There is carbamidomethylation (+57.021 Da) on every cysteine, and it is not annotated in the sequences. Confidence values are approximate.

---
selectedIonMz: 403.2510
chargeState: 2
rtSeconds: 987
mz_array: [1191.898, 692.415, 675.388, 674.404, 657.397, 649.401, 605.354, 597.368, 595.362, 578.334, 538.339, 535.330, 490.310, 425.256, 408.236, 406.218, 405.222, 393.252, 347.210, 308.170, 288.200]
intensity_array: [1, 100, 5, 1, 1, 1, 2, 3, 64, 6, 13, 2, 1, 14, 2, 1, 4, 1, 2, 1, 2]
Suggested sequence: IPGLHLR
Assignment confidence: 99%
Modifications: none
Calculated monoisotopic mass: 804.4970 Da
Explained intensity: 92%
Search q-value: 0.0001
From protein: Ammonium transporter (PDIGIT_LOCUS8300, A0A9W4UFG2)
Organism: Periconia digitata
Neutral mass: 804.487 Da
Order not shown by the fragments: L6-R7
Peak annotations: 288.20 [y2] | 308.17 [int GLH] | 405.22 [int PGLH] | 408.24 [y3-NH3] | 425.26 [y3] | 538.34 [y4] | 578.33 [y5-NH3] | 595.36 [y5] | 675.39 [y6-NH3] | 692.42 [y6]

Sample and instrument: Taxon: Periconia digitata. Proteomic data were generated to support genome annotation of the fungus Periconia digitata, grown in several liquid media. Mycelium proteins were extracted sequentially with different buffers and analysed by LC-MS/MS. The sample: strain: Y3 (CNCM I-4278); material: mycelium. The digesting enzyme was trypsin. The mass spectrometer was timsTOF Pro.